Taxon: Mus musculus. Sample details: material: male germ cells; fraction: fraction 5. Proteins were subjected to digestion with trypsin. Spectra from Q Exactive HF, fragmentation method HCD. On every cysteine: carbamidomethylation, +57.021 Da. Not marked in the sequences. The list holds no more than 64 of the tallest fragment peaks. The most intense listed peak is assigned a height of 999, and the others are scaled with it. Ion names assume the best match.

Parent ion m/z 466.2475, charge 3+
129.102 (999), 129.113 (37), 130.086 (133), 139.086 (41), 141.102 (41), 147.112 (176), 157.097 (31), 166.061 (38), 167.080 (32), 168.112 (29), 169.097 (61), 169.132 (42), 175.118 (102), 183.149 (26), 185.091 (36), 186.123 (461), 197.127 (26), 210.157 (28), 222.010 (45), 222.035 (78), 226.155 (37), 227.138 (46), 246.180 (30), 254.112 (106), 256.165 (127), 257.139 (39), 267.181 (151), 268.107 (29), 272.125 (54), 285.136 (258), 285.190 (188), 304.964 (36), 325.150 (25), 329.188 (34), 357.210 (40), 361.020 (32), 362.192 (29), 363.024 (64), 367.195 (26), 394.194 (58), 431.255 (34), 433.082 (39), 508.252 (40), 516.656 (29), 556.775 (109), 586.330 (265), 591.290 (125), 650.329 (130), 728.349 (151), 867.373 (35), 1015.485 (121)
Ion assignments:
y1 147.112
y2 246.180
y4 431.255
y5 591.290
y6 728.349
y9 1015.485
y9 2+ 508.252
y10 2+ 556.775
b2 186.123
b3 285.190
y1-H2O 129.102
y1-NH3 130.086
y3-NH3 357.210
b2-H2O 168.112
b2-NH3 169.097
b3-H2O 267.181
int(PSS-H2O) 254.112
int(PSS) 272.125
Shortlist:
1. GKVPSSIHCGQVK	confident
Elemental formula: C59H101N19O18S
Calculated mass: 1395.7293 Da
Precursor error: -6.1 ppm
Share of listed intensity explained: 61%
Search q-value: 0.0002
Protein match: DNA polymerase epsilon catalytic subunit A (Pole, Q9WVF7)
Precursor neutral mass: 1395.721 Da
Residues whose order the peaks leave open: G1-K2, S5-I7, G10-Q11